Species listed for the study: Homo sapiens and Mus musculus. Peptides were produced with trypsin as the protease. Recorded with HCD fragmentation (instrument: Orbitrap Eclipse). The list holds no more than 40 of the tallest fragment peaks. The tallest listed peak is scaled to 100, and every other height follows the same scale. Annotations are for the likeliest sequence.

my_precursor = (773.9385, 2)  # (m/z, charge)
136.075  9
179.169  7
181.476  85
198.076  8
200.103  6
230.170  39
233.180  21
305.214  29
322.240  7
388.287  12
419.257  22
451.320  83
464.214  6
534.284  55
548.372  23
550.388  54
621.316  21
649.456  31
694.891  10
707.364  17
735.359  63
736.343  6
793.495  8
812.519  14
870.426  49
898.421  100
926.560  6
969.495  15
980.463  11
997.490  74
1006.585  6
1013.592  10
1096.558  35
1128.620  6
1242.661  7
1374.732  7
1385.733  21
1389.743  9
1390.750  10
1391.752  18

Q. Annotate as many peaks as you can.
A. y1 +K[TMTpro] at 451.320, y2 +V at 550.388, y3 +V at 649.456, y4 +Y at 812.519, y5 +N at 926.560, y6 +S at 1013.592, y7 +D at 1128.620, b1 +[TMTpro]-N at 419.257, b2 +D at 534.284, b3 +S at 621.316, b4 +N at 735.359, b5 +Y at 898.421, b6 +V at 997.490, b7 +V at 1096.558, b6-NH3 at 980.463, a4 at 707.364, a5 at 870.426, a6 at 969.495, SNYV internal at 464.214, Y immonium at 136.075, tag ion at 305.214

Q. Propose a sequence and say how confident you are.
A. [TMTpro]-NDSNYVVK[TMTpro]
Estimated probability: 99%
Close rivals: none in contention

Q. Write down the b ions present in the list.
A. b1, b2, b3, b4, b5, b6 and b7.

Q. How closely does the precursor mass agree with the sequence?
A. That is an error of -1.5 ppm, since the calculated m/z is 773.9397.

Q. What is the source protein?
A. Mast/stem cell growth factor receptor Kit (KIT, P10721, Homo sapiens), residues 819 to 826 (not unique: other genes encoding it, 2).

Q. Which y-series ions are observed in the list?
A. y1, y2, y3, y4, y5, y6 and y7.